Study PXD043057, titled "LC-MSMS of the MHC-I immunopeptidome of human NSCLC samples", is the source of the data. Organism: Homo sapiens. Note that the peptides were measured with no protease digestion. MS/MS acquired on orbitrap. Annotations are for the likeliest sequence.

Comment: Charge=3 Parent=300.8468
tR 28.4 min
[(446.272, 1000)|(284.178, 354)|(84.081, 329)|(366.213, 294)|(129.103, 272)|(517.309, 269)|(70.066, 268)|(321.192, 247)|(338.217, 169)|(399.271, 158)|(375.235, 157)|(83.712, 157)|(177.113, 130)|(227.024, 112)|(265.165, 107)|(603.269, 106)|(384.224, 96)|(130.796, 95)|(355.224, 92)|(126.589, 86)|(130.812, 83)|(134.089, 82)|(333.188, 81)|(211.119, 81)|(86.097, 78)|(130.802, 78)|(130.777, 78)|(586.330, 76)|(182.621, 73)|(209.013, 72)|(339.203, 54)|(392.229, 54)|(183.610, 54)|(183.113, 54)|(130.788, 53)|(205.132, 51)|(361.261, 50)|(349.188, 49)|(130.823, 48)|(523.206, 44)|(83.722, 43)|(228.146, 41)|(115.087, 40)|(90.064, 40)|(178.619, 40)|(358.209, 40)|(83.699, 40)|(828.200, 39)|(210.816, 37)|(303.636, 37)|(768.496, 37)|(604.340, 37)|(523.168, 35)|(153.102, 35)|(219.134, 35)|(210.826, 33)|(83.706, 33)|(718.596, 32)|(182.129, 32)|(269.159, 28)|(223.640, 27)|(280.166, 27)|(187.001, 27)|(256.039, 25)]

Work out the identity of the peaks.
y4 = 446.272, imm. K-NH3 = 84.081, b4-H2O = 366.213, y5 = 517.309, imm. P = 70.066, y3 = 375.235, b4 = 384.224, b7-NH3++ = 333.188, imm. L/I = 86.097, y6-H2O = 586.330, b4-H2O++ = 183.610, b2-NH3 = 183.113, y3-NH3 = 358.209, y6 = 604.340, y2 = 219.134, b2-H2O = 182.129, y4++ = 223.640, b3-NH3 = 280.166

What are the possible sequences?
KAPSAARSL
Posterior probability: 99%

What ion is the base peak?
m/z 446.272 corresponds to y4, i.e. the last 4 residues (ARSL), charge 1+.

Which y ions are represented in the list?
y2, y3, y4, y5 and y6.

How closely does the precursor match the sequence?
The calculated m/z equals 300.8469; accordingly, the error equals -0.3 ppm.

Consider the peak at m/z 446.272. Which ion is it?
The peak at m/z 446.272 is the ion y4, which here means the last 4 residues (ARSL), charge 1+.